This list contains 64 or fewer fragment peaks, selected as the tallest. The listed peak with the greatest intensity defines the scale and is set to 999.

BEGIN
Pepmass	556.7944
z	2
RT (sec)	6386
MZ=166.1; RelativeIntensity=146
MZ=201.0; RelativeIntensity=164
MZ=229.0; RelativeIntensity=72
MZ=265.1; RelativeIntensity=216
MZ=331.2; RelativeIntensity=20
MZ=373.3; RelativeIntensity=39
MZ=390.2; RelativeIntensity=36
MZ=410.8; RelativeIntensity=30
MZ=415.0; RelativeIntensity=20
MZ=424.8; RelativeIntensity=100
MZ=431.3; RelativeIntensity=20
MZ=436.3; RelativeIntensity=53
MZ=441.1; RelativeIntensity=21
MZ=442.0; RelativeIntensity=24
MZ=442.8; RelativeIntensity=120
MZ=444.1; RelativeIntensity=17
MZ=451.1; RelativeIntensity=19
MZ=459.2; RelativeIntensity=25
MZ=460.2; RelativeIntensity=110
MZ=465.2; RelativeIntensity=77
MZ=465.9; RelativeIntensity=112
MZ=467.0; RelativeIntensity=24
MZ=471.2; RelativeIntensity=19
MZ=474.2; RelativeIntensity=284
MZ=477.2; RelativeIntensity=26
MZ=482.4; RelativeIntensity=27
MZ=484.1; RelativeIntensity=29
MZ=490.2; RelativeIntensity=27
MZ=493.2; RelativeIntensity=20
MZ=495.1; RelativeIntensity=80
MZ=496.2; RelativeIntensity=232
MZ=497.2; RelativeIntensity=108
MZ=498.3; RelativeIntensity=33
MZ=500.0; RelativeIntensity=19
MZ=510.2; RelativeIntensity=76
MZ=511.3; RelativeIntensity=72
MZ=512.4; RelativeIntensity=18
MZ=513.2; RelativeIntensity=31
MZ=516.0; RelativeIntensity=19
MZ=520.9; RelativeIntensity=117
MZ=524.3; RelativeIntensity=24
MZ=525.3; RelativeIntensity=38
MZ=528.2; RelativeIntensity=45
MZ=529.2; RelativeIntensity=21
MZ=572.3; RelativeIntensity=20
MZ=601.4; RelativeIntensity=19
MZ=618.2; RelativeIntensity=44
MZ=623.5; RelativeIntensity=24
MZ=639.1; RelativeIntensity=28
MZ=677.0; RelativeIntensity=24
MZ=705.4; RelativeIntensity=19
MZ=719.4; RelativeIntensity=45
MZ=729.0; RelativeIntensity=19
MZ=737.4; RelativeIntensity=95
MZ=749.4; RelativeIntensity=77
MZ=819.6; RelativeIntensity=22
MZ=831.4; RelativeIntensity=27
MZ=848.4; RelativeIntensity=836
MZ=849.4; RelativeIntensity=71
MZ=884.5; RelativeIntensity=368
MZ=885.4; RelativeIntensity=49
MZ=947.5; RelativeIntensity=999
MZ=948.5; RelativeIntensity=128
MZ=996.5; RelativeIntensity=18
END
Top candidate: DIFNKMVVF
Confidence in the match: 99%
Not ruled out: none found
Mods: none
Formula: C53H81N11O13S
Monoisotopic mass: 1111.5736 Da
Precursor mass error: +0.6 ppm
Matched intensity: 69%
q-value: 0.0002
Organism: Schizosaccharomyces pombe
Measured neutral mass: 1111.574 Da
Residues the ladder does not order: D1-I2
Interpreted peaks:
mz,ion
166.1,y1
201.0,a2
229.0,b2
265.1,y2
424.8,b7^2+
442.8,y7^2+
474.2,b8^2+
490.2,b4
495.1,y4
618.2,b5
623.5,y5
719.4,y6-H2O
737.4,y6
749.4,b6
831.4,b7-NH3
848.4,b7
849.4,b7 iso1
884.5,y7
885.4,y7 iso1
947.5,b8
948.5,b8 iso1

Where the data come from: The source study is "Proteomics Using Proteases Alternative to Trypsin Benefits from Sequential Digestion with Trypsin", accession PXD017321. Source organism: Schizosaccharomyces pombe OY26. Sample conditions: strain: oy26; material: whole cell lysate; extract: in-gel digest with AspN. Digest: Asp-N. Instrument: LTQ Orbitrap Elite, CID. MS2 resolution: low (0.5 m/z tolerance).